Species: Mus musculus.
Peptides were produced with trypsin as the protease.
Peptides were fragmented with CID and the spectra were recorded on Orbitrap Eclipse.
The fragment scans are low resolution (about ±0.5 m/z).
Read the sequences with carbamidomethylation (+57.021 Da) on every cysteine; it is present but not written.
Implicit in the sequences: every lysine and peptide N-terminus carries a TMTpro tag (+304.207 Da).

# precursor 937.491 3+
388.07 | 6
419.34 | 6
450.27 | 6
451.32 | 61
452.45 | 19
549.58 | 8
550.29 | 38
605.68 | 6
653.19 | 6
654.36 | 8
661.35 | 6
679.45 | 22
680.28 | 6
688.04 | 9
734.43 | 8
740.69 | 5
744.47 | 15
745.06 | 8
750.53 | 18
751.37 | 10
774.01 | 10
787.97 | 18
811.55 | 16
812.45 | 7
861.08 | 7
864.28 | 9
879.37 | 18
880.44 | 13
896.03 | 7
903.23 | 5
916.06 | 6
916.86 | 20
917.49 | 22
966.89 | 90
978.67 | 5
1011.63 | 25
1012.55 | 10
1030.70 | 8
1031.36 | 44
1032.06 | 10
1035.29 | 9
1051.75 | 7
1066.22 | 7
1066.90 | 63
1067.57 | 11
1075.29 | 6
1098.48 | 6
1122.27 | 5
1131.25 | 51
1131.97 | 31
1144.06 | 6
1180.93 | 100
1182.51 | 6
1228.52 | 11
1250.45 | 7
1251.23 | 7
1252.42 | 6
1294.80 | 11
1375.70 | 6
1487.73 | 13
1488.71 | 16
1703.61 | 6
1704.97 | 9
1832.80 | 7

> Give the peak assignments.
- b1+, 419.34
- y1+, 451.32
- y1+ iso1, 452.45
- y2+, 550.29
- b3+, 653.19
- y3-H2O+, 661.35
- y3+, 679.45
- y3+ iso1, 680.28
- b10++, 688.04
- b11++, 744.47
- y4+, 750.53
- y4+ iso1, 751.37
- b12++, 787.97
- b5+, 811.55
- b5+ iso1, 812.45
- y5+, 879.37
- b14++, 916.86
- b15++, 966.89
- y6+, 978.67
- b7+, 1011.63
- b7+ iso1, 1012.55
- b16++, 1031.36
- b17++, 1066.90
- b8+, 1098.48
- b18-H2O++, 1122.27
- b18++, 1131.25
- b19++, 1180.93
- b11+, 1487.73
- b14+, 1832.80

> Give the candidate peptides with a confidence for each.
NYASASLSEFLSEEVEAEVK
Probability correct: 0.99
Other possibilities: n/a

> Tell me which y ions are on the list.
y1, y2, y3, y4, y5 and y6.

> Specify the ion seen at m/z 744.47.
It is b11++ at m/z 744.47: the first 11 residues (NYASASLSEFL), charge 2+.